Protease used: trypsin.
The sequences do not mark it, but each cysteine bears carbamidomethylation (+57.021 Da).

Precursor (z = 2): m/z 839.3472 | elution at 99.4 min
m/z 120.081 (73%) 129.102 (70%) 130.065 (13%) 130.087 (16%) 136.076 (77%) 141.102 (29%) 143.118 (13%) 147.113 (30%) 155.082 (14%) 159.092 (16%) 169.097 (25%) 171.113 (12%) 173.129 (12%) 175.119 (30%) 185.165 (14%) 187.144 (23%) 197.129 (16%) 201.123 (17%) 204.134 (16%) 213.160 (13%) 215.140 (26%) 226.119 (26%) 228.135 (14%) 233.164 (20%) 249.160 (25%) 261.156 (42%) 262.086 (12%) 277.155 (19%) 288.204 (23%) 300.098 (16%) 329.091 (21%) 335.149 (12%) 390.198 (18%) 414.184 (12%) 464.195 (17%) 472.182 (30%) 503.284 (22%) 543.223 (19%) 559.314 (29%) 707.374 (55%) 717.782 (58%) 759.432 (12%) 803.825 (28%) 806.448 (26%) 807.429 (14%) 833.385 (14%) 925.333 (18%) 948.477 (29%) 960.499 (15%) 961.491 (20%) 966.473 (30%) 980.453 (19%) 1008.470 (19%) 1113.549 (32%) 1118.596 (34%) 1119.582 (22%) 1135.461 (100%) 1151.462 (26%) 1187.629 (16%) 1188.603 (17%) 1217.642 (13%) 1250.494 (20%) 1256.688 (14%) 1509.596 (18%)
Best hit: APGW[Oxidation]DPLCWDECR
Probability: 90%
Other contenders: -
Error: +5.2 ppm; Bond coverage: 9 of 12; Protein's organism: Homo sapiens; Neutral mass: 1676.680 Da
Assignments: 1135.461: y8, 717.782: y10-H2O²⁺, 472.182: internal PGW[Oxidation]D, 175.119: y1, 141.102: a2, 803.825: y12²⁺, 226.119: b3, 169.097: b2, 1250.494: y9, 543.223: b5, 925.333: y6, 1509.596: y11, 464.195: y3, 159.092: W immonium, 335.149: y2